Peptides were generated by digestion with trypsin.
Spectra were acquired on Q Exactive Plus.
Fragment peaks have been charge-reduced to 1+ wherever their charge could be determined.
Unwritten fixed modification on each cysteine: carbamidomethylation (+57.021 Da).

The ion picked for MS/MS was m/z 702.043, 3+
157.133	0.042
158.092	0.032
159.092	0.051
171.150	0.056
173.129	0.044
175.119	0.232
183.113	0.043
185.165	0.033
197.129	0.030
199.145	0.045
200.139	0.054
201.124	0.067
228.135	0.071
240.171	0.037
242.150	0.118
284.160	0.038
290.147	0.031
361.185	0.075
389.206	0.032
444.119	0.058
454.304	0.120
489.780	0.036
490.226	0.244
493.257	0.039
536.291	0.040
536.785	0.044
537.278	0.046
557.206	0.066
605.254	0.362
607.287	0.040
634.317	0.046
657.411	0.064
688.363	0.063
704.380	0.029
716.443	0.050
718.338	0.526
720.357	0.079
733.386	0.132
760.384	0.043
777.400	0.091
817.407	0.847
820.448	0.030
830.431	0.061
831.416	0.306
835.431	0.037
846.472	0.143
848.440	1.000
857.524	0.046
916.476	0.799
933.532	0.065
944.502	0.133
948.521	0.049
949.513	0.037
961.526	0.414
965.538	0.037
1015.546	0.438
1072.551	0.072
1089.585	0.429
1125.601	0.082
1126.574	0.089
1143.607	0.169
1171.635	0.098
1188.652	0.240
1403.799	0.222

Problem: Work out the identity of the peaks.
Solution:
y1	175.12
y2	290.15
y3	361.19
y4	490.23
y5	605.25
y6	718.34
y7	817.41
y8	916.48
y9	1015.55
y10	1143.61
b4	493.26
b7	777.40
b7++	389.21
b8	848.44
b9	961.53
b10	1089.59
b11	1188.65
y1-NH3	158.09
y10-H2O	1125.60
y10-NH3	1126.57
b8-H2O	830.43
b8-NH3	831.42
b9-NH3	944.50
b10-NH3	1072.55
b10-H2O++	536.29
b10-NH3++	536.79
b11-NH3	1171.64
a8	820.45
a9	933.53
VV-CO internal	171.15
VV internal	199.15
IN-CO internal	200.14
IN internal	228.14
IQ internal	242.15

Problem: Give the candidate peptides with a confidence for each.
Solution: QNHINLGAIQVVVLDEADR
Confidence in the match: confident

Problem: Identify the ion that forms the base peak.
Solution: m/z: 848.440 | Ion: b8 | Description: the first 8 residues (QNHINLGA), charge 1+

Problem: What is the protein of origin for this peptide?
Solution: ATP-dependent RNA helicase RhlB (rhlB, A0A7H8UAW8), residues 151 to 169.